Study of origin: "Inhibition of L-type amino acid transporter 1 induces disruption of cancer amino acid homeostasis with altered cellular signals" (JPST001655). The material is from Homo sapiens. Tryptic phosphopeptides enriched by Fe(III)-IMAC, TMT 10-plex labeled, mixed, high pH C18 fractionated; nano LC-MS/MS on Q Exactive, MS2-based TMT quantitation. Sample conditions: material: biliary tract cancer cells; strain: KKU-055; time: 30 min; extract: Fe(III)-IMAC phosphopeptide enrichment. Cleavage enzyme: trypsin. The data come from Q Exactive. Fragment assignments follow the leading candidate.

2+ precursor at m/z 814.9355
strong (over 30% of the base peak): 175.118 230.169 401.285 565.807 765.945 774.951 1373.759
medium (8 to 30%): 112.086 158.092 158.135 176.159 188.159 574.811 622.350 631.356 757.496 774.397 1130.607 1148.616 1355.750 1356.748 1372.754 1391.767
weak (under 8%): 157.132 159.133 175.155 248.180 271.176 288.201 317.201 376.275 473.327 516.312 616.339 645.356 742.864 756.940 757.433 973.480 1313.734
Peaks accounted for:
- 175.12: y_1
- 288.20: y_2
- 401.29: y_3
- 516.31: y_4
- 645.36: y_5
- 774.40: y_6
- 317.20: b_1
- 158.09: y_1-NH3
- 271.18: y_2-NH3
- 757.50: b_3-H3PO4
- 1130.61: b_6-H3PO4
- 565.81: b_6-H3PO4 2+
- 622.35: b_7-H3PO4 2+
- 765.95: precursor-H3PO4 2+
- 112.09: Imm-R-NH3
- 230.17: tag ion
Match: [+229.1629]-SK[+229.1629]T[+79.9663]EEDILR (0.90); [+229.1629]-S[+79.9663]K[+229.1629]TEEDILR (0.05)
Mods: a TMT 6/10/11-plex tag on the N-terminus, a TMT 6/10/11-plex tag on K2 and phosphorylation on T3
Matched intensity: 57%
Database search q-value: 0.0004
From protein: AP-1 complex-associated regulatory protein (AP1AR, Q63HQ0)
Residues: 226-234